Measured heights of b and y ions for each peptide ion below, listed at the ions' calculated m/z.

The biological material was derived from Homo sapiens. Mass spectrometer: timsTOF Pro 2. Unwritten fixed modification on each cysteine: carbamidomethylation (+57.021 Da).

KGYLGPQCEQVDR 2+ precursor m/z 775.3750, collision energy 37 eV
    349.187 (Intensität 680) <b3>
    389.214 (Intensität 483) <y3>
    462.271 (Intensität 637) <b4>
    517.273 (Intensität 889) <y4>
    519.293 (Intensität 999) <b5>
    646.315 (Intensität 450) <y5>
    744.404 (Intensität 439) <b7>
    806.346 (Intensität 615) <y6>
    1031.458 (Intensität 373) <y8>
    1033.477 (Intensität 384) <b9>
    1088.479 (Intensität 626) <y9>
    1161.536 (Intensität 110) <b10>
    1201.563 (Intensität 143) <y10>
    1364.626 (Intensität 263) <y11>
    1375.631 (Intensität 307) <b12>
    1421.648 (Intensität 110) <y12>

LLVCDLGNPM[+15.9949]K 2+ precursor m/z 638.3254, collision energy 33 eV
    227.175 (Intensität 319) <b2>
    294.148 (Intensität 343) <y2>
    326.244 (Intensität 130) <b3>
    391.201 (Intensität 999) <y3>
    486.274 (Intensität 236) <b4>
    505.244 (Intensität 217) <y4>
    562.265 (Intensität 608) <y5>
    601.301 (Intensität 53) <b5>
    675.349 (Intensität 232) <y6>
    714.385 (Intensität 212) <b6>
    771.407 (Intensität 135) <b7>
    790.376 (Intensität 314) <y7>
    885.450 (Intensität 121) <b8>
    950.407 (Intensität 367) <y8>
    1049.475 (Intensität 275) <y9>
    1162.559 (Intensität 348) <y10>

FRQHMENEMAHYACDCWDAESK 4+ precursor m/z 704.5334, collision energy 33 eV
    234.145 (Intensität 124) <y2>
    285.151 (Intensität 134) <b4++>
    304.177 (Intensität 226) <b2>
    350.671 (Intensität 145) <b5++>
    363.187 (Intensität 188) <y3>
    368.169 (Intensität 274) <y6++>
    415.192 (Intensität 559) <b6++>
    434.225 (Intensität 387) <y4>
    472.214 (Intensität 295) <b7++>
    536.735 (Intensität 585) <b8++>
    549.251 (Intensität 408) <y5>
    569.294 (Intensität 999) <b4>
    585.713 (Intensität 134) <y9++>
    602.255 (Intensität 220) <b9++>
    637.774 (Intensität 381) <b10++>
    700.335 (Intensität 301) <b5>
    702.763 (Intensität 183) <y11++>
    706.303 (Intensität 403) <b11++>
    735.331 (Intensität 188) <y6>
    771.293 (Intensität 247) <y12++>
    806.811 (Intensität 140) <y13++>
    823.354 (Intensität 145) <b13++>
    872.332 (Intensität 392) <y14++>
    895.361 (Intensität 64) <y7>
    960.882 (Intensität 387) <b15++>
    993.874 (Intensität 140) <y16++>
    1010.388 (Intensität 166) <y8>
    1040.898 (Intensität 204) <b16++>
    1058.396 (Intensität 220) <y17++>
    1072.463 (Intensität 59) <b8>
    1123.916 (Intensität 70) <y18++>
    1170.419 (Intensität 263) <y9>
    1192.445 (Intensität 54) <y19++>
    1203.503 (Intensität 124) <b9>
    1226.969 (Intensität 311) <b19++>
    1241.456 (Intensität 252) <y10>
    1274.541 (Intensität 247) <b10>
    1541.578 (Intensität 124) <y12>
    1574.663 (Intensität 124) <b12>

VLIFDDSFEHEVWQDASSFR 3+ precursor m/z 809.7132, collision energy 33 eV
    213.160 (Intensität 359) <b2>
    322.187 (Intensität 333) <y2>
    326.244 (Intensität 424) <b3>
    405.691 (Intensität 95) <y7++>
    409.219 (Intensität 43) <y3>
    473.312 (Intensität 216) <b4>
    496.251 (Intensität 182) <y4>
    498.730 (Intensität 268) <y8++>
    567.289 (Intensität 368) <y5>
    588.339 (Intensität 43) <b5>
    612.786 (Intensität 380) <y10++>
    666.809 (Intensität 242) <b11++>
    681.315 (Intensität 112) <y11++>
    682.315 (Intensität 130) <y6>
    716.343 (Intensität 186) <b12++>
    745.837 (Intensität 190) <y12++>
    809.383 (Intensität 52) <b13++>
    810.374 (Intensität 415) <y7>
    819.371 (Intensität 112) <y13++>
    862.887 (Intensität 281) <y14++>
    873.412 (Intensität 268) <b14++>
    920.400 (Intensität 316) <y15++>
    930.926 (Intensität 91) <b15++>
    977.914 (Intensität 510) <y16++>
    996.453 (Intensität 307) <y8>
    1051.448 (Intensität 389) <y17++>
    1053.476 (Intensität 43) <b18++>
    1095.522 (Intensität 199) <y9>
    1107.990 (Intensität 999) <y18++>
    1164.532 (Intensität 316) <y19++>
    1224.564 (Intensität 43) <y10>
    1332.611 (Intensität 112) <b11>
    1361.623 (Intensität 290) <y11>
    1431.679 (Intensität 52) <b12>

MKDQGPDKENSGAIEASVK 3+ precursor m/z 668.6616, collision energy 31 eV
    323.692 (Intensität 373) <y6++>
    333.213 (Intensität 111) <y3>
    375.170 (Intensität 222) <b3>
    404.250 (Intensität 111) <y4>
    503.228 (Intensität 111) <b4>
    615.775 (Intensität 111) <b11++>
    616.828 (Intensität 242) <y12++>
    644.285 (Intensität 999) <b12++>
    717.414 (Intensität 141) <y7>
    722.868 (Intensität 232) <y14++>
    736.346 (Intensität 545) <b14++>
    751.378 (Intensität 272) <y15++>
    774.436 (Intensität 494) <y8>
    861.468 (Intensität 565) <y9>
    872.921 (Intensität 787) <y17++>
    1029.467 (Intensität 222) <b9>

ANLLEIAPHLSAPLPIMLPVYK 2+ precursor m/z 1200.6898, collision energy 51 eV
    412.255 (Intensität 689) <b4>
    506.297 (Intensität 788) <y4>
    541.298 (Intensität 366) <b5>
    619.381 (Intensität 310) <y5>
    654.382 (Intensität 141) <b6>
    725.419 (Intensität 338) <b7>
    750.422 (Intensität 155) <y6>
    959.531 (Intensität 492) <b9>
    960.559 (Intensität 324) <y8>
    1072.615 (Intensität 999) <b10>
    1159.647 (Intensität 520) <b11>
    1170.696 (Intensität 155) <y10>
    1230.684 (Intensität 408) <b12>
    1328.765 (Intensität 155) <y12>
    1440.821 (Intensität 324) <b14>

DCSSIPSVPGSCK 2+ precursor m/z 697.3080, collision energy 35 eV
    276.065 (Intensität 999) <b2>
    363.097 (Intensität 300) <b3>
    451.197 (Intensität 887) <y4>
    548.250 (Intensität 687) <y5>
    563.213 (Intensität 337) <b5>
    647.318 (Intensität 200) <y6>
    831.403 (Intensität 549) <y8>
    944.487 (Intensität 300) <y9>
    1031.519 (Intensität 812) <y10>
    1118.551 (Intensität 150) <y11>

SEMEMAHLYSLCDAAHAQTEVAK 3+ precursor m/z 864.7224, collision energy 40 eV
    217.082 (Intensität 485) <b2>
    348.122 (Intensität 818) <b3>
    442.235 (Intensität 999) <y8++>
    446.261 (Intensität 114) <y4>
    477.165 (Intensität 295) <b4>
    477.754 (Intensität 951) <y9++>
    513.272 (Intensität 95) <y10++>
    547.309 (Intensität 247) <y5>
    590.244 (Intensität 419) <b10++>
    608.205 (Intensität 609) <b5>
    675.367 (Intensität 257) <y6>
    679.243 (Intensität 695) <b6>
    707.343 (Intensität 561) <y13++>
    726.801 (Intensität 400) <b12++>
    746.404 (Intensität 285) <y7>
    750.859 (Intensität 647) <y14++>
    784.315 (Intensität 504) <b13++>
    816.302 (Intensität 419) <b7>
    819.833 (Intensität 390) <b14++>
    832.391 (Intensität 285) <y15++>
    883.463 (Intensität 514) <y8>
    888.933 (Intensität 599) <y16++>
    929.386 (Intensität 619) <b8>
    954.500 (Intensität 276) <y9>
    957.462 (Intensität 390) <y17++>
    959.400 (Intensität 95) <b17++>
    992.981 (Intensität 95) <y18++>
    1025.537 (Intensität 95) <y10>
    1058.501 (Intensität 504) <y19++>
    1073.953 (Intensität 390) <b19++>
    1123.022 (Intensität 533) <y20++>
    1138.474 (Intensität 333) <b20++>
    1140.564 (Intensität 847) <y11>
    1179.481 (Intensität 228) <b10>
    1188.543 (Intensität 257) <y21++>
    1223.527 (Intensität 124) <b22++>
    1500.711 (Intensität 95) <y14>
    1638.660 (Intensität 438) <b14>

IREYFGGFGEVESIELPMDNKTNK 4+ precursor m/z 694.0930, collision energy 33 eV
    261.156 (Intensität 563) <y2>
    270.192 (Intensität 999) <b2>
    362.203 (Intensität 531) <y3>
    399.235 (Intensität 553) <b3>
    474.234 (Intensität 446) <y8++>
    514.253 (Intensität 648) <b9++>
    530.776 (Intensität 117) <y9++>
    562.298 (Intensität 500) <b4>
    578.775 (Intensität 489) <b10++>
    595.298 (Intensität 372) <y10++>
    604.341 (Intensität 531) <y5>
    628.309 (Intensität 181) <b11++>
    651.840 (Intensität 489) <y11++>
    695.356 (Intensität 308) <y12++>
    709.367 (Intensität 106) <b5>
    719.368 (Intensität 765) <y6>
    759.877 (Intensität 223) <y13++>
    766.388 (Intensität 489) <b6>
    809.411 (Intensität 542) <y14++>
    823.410 (Intensität 500) <b7>
    850.409 (Intensität 117) <y7>
    902.443 (Intensität 276) <y16++>
    947.461 (Intensität 967) <y8>
    970.478 (Intensität 808) <b8>
    1027.500 (Intensität 266) <b9>
    1032.999 (Intensität 298) <y19++>
    1060.546 (Intensität 340) <y9>
    1085.512 (Intensität 117) <b19++>
    1156.542 (Intensität 106) <b10>
    1189.588 (Intensität 372) <y10>
    1255.611 (Intensität 128) <b11>
    1302.672 (Intensität 106) <y11>
    1330.637 (Intensität 308) <y23++>
    1389.704 (Intensität 128) <y12>

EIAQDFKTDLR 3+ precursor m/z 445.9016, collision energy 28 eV
    288.203 (Intensität 999) <y2>
    316.690 (Intensität 585) <y5++>
    390.224 (Intensität 185) <y6++>
    403.230 (Intensität 149) <y3>
    447.738 (Intensität 230) <y7++>
    504.278 (Intensität 544) <y4>
    632.373 (Intensität 230) <y5>
    779.441 (Intensität 171) <y6>
    894.468 (Intensität 45) <y7>

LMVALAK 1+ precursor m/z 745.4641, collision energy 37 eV
    218.150 (Intensität 809) <y2>
    245.132 (Intensität 539) <b2>
    331.234 (Intensität 206) <y3>
    344.200 (Intensität 373) <b3>
    402.271 (Intensität 753) <y4>
    415.237 (Intensität 928) <b4>
    501.340 (Intensität 999) <y5>
    528.321 (Intensität 404) <b5>
    599.359 (Intensität 579) <b6>
    632.380 (Intensität 198) <y6>